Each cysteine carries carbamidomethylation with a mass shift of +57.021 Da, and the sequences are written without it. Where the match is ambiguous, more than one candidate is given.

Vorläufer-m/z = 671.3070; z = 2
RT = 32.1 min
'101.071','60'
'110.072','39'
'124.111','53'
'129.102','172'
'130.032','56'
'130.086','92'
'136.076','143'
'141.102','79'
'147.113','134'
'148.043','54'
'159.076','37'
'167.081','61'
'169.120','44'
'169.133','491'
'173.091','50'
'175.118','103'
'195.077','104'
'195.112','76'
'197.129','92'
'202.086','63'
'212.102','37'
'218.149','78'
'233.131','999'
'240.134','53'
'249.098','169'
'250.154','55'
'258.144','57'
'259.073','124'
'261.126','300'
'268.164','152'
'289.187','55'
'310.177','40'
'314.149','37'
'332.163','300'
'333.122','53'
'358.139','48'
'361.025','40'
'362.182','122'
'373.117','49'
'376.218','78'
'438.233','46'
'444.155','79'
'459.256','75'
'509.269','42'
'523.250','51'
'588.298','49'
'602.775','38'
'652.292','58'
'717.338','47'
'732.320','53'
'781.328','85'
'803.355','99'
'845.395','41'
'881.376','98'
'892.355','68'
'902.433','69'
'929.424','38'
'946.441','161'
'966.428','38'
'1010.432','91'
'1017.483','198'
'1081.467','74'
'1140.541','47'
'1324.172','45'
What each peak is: 147.113 y1 +K | 218.149 y2 +A | 289.187 y3 +A | 376.218 y4 +S | 523.250 y5 +M[Oxidation] | 652.292 y6 +E | 781.328 y7 +E | 1010.432 y9 +TQ | 1081.467 y10 +A | 261.126 b2 +M[Oxidation]I | 332.163 b3 +A | 129.102 y1-H2O | 130.086 y1-NH3 | 459.256 y5-CH4SO | 588.298 y6-CH4SO | 717.338 y7-CH4SO | 845.395 y8-CH4SO | 892.355 y8-NH3 | 946.441 y9-CH4SO | 1017.483 y10-CH4SO | 197.129 b2-CH4SO | 268.164 b3-CH4SO | 314.149 b3-H2O | 233.131 a2 | 101.071 immonium Q
Suggested sequence: M[Oxidation]IATQEEM[Oxidation]SAAK
ID confidence: 99%
Not ruled out: none
Elemental formula: C53H92N14O22S2
Monoisotopic mass: 1340.5952 Da
Precursor error: +3.2 ppm
Backbone bonds with an ion: 9 of 11
Protein match: NADH dehydrogenase [ubiquinone] 1 beta subcomplex subunit 7 (At2g02050, Q9SKC9)
Protein's organism: Arabidopsis thaliana
Neutral mass: 1340.599 Da
Stretches of unproven order: M1-I2, T4-Q5

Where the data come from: Source species: Arabidopsis thaliana. Bead-bound IP proteins denatured in GdmCl, filter-aided (10 kDa) trypsin digestion, C18 StageTip desalting; nano-LC C18 90 min gradient on Q Exactive Plus, top-20 DDA HCD. Experimental condition: genotype: FER-GFP transgenic; treatment: FER-GFP pull-down. Protease: trypsin. Mass spectrometer Q Exactive Plus, fragmentation HCD.